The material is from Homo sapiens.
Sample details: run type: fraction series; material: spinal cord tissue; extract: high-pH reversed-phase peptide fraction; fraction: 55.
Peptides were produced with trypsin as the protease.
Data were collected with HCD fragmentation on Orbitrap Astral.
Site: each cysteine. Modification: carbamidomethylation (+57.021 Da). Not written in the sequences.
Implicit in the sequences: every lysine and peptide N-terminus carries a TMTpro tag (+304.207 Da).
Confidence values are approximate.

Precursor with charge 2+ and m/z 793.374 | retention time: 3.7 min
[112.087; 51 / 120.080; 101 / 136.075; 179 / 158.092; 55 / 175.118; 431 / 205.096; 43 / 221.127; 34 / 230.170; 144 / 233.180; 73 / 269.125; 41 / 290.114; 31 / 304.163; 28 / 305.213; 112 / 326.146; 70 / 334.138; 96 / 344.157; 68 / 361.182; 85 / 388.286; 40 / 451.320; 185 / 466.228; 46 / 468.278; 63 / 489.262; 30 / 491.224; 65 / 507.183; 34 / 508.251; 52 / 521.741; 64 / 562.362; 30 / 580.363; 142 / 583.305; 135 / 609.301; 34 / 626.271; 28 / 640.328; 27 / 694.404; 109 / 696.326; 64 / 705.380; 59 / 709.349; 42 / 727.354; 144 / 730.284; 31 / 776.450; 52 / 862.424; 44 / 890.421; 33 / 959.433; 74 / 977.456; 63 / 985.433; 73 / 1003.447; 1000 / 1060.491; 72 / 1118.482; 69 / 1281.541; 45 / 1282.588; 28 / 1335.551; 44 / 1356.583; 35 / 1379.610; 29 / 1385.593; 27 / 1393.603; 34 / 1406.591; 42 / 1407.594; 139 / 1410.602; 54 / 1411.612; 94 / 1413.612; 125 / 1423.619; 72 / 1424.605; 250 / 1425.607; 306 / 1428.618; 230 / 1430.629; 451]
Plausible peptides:
  YDGSYSTFGER, confident
Theoretical neutral mass: 1584.7381 Da
Cleavages seen: 10 of 10
Taxon: Homo sapiens
Precursor neutral mass: 1584.733 Da
Peptide ends: one end was not made by the enzyme
Order not fixed by the main ion series: none
Fragment ions:
ion	m/z
y9	1003.447
y1	175.118
imm Y	136.075
b4	727.354
b2	583.305
cleaved tag	305.213
imm F	120.080
int. FGE	334.138
b10	1411.612
y3	361.182
b6-H2O	959.433
y9-H2O	985.433
b7-H2O	1060.491
y10	1118.482
y3-NH3	344.157
y4-NH3	491.224
y6	696.326
b1	468.278
b6	977.456
y1-NH3	158.092
y4	508.251
imm R-NH3	112.087
a5	862.424
int. FG	205.096
b4-H2O	709.349
y5	609.301
b10-H2O	1393.603
b5	890.421
y2	304.163
b9	1282.588
b3	640.328